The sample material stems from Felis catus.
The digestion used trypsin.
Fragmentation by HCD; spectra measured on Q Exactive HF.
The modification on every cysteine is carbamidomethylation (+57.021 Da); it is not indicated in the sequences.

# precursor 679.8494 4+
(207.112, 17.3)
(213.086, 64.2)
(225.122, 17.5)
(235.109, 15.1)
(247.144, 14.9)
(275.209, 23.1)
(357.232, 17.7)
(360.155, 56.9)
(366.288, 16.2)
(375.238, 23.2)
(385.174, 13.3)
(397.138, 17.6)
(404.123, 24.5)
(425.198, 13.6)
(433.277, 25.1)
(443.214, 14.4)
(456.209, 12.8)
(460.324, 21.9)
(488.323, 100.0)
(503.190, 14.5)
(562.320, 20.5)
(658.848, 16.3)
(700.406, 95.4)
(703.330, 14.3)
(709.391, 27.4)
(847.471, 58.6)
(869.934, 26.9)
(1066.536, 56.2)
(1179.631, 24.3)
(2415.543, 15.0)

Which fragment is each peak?
y2 +KK: 275.209
y4 +SA: 433.277
y5 +E: 562.320
y6 +F: 709.391
y9 +DEL: 1066.536
y10 +I: 1179.631
y11 2+ +H: 658.848
y15 2+: 869.934
b3 +KFV: 375.238
b4 +I: 488.323
b6 +PD: 700.406
b7 +F: 847.471
b3-H2O: 357.232
int(SF-CO): 207.112
int(PD): 213.086
int(SF): 235.109
int(FV): 247.144
int(PDF): 360.155

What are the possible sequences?
KFVIPDFMSFTSHIDELFESAKK
Chance of being right: 99%